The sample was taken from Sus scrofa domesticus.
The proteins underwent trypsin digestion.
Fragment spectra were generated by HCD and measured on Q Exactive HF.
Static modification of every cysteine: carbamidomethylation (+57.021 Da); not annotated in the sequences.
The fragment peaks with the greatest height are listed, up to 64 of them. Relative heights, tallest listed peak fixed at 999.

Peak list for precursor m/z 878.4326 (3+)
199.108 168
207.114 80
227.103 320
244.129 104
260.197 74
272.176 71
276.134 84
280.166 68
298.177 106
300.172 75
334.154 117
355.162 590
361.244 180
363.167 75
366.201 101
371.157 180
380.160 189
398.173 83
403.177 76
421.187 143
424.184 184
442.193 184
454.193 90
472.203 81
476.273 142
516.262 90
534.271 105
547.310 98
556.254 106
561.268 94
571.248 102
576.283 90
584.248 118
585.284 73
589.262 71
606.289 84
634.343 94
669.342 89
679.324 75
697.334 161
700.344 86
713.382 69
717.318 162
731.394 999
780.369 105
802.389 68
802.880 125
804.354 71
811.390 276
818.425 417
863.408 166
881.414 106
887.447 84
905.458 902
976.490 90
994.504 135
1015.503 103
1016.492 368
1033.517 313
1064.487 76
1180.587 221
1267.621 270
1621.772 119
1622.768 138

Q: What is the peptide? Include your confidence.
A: YSFWLTTIPEQSFQSSPSADTLK (high, 99%)

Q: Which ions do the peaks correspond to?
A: 199.108 -> internal PE-28; 227.103 -> internal PE; 260.197 -> y(2); 272.176 -> internal WL-28; 276.134 -> internal FQ; 300.172 -> internal WL; 334.154 -> internal FW; 355.162 -> internal PEQ; 361.244 -> y(3); 363.167 -> internal QSF; 366.201 -> y(7)^2+; 371.157 -> internal PSAD; 380.160 -> b(3)-18; 398.173 -> b(3); 403.177 -> internal SFW-18; 421.187 -> internal SFW; 442.193 -> internal PEQS; 472.203 -> internal PSADT; 476.273 -> y(4); 534.271 -> internal SFWL; 547.310 -> y(5); 556.254 -> a(4); 584.248 -> b(4); 589.262 -> internal PEQSF; 634.343 -> y(6); 669.342 -> a(5); 679.324 -> b(5)-18; 697.334 -> b(5); 713.382 -> y(7)-18; 717.318 -> internal PEQSFQ; 731.394 -> y(7); 780.369 -> b(6)-18; 802.389 -> y(15)-18^2+; 802.880 -> y(15)-17^2+; 811.390 -> y(15)^2+; 818.425 -> y(8); 881.414 -> b(7)-18; 887.447 -> y(9)-18; 905.458 -> y(9); 994.504 -> b(8)-18; 1015.503 -> y(10)-18; 1016.492 -> y(10)-17; 1033.517 -> y(10); 1180.587 -> y(11); 1267.621 -> y(12); 1621.772 -> y(15); 1622.768 -> y(15) M+1

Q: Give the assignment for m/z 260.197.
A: Assignment for m/z 260.197: y(2), i.e. the last 2 residues (LK), charge 1+.